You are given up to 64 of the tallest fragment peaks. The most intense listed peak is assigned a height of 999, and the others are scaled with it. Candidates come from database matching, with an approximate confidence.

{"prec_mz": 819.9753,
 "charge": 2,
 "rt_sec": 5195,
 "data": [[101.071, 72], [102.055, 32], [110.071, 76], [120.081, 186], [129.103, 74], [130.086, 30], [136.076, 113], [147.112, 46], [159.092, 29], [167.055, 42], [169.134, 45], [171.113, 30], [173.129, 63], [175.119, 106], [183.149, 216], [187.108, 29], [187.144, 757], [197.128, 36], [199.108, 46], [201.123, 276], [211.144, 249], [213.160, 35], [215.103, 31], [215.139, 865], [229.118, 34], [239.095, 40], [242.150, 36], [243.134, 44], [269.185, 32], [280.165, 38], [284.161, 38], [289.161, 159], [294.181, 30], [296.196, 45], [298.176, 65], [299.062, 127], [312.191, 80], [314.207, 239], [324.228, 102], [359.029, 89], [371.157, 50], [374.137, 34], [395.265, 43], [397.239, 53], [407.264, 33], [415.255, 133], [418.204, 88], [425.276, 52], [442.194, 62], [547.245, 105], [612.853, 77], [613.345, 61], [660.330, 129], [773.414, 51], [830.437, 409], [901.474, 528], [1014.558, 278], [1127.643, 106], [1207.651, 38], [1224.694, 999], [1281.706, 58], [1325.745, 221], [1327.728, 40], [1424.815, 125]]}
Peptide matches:
#1 TLVTPLLAGLLEENR (prob. 99%)
PTMs: none | Formula: C73H127N19O23 | Monoisotopic mass: 1637.9352 Da | Precursor mass error: +0.5 ppm | Cleavages seen: 13 of 14 | Species: Drosophila melanogaster | Order taken from the database: T1-L2
Fragment matches: immonium E at 102.055; int GL at 171.113; int VT-CO at 173.129; y1 at 175.119; int PL-CO at 183.149; a2 at 187.144; b2-H2O at 197.128; int TP at 199.108; int VT at 201.123; int PL at 211.144; int LV at 213.160; b2 at 215.139; int LAG at 242.150; int LE at 243.134; int VTP-H2O at 280.165; y2 at 289.161; int TPL-H2O at 294.181; b3-H2O at 296.196; int VTP at 298.176; int TPL at 312.191; b3 at 314.207; int PLL at 324.228; int PLLA at 395.265; b4 at 415.255; y3 at 418.204; int TPLL at 425.276; y4 at 547.245; y11++ at 612.853; y5 at 660.330; y6 at 773.414; y7 at 830.437; y8 at 901.474; y9 at 1014.558; y10 at 1127.643; y11 at 1224.694; y12 at 1325.745; y13 at 1424.815

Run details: Taxonomy: Drosophila melanogaster. Protein cleavage by trypsin. For these measurements the instrument was Q Exactive and fragmentation was done by HCD.